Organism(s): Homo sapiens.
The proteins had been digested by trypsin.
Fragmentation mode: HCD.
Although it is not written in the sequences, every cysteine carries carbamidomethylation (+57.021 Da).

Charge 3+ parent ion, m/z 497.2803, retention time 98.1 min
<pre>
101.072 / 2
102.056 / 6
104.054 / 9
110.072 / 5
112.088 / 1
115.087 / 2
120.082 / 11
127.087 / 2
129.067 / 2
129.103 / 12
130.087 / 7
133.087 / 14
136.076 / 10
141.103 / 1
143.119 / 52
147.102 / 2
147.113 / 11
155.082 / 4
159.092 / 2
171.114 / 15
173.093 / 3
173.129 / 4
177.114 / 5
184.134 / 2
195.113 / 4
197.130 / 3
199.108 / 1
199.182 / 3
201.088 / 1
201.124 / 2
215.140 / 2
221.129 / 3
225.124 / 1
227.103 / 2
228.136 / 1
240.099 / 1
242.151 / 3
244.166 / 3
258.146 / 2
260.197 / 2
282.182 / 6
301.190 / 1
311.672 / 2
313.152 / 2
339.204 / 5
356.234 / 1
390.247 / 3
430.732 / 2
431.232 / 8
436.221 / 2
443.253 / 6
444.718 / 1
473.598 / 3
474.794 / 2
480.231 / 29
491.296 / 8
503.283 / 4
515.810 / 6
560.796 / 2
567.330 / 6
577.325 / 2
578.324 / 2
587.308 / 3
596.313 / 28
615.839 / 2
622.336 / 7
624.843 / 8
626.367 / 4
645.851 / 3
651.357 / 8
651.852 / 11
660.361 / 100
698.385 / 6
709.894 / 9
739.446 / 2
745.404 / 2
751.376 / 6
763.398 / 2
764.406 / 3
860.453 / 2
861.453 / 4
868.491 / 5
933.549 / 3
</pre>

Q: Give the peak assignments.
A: y1 +K (147.113); y3 +SR (390.247); y4 +T (491.296); y5 +M (622.336); y5²⁺ (311.672); y6 +E (751.376); y9²⁺ +RLL (567.330); y10²⁺ +D (624.843); y11²⁺ +A (660.361); y12²⁺ +V (709.894); y12³⁺ (473.598); b2 +AV (171.114); b3 +A (242.151); b6 +DRL (626.367); b7 +L (739.446); b8 +E (868.491); y1-H2O (129.103); y1-NH3 (130.087); y10-H2O²⁺ (615.839); y11-H2O²⁺ (651.357); y11-NH3²⁺ (651.852); a2 (143.119); immonium E (102.056); immonium M (104.054); immonium R-NH3 (112.088)

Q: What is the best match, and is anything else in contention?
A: AVADRLLEMTSRK
Match probability: 99%
Competing matches: none in contention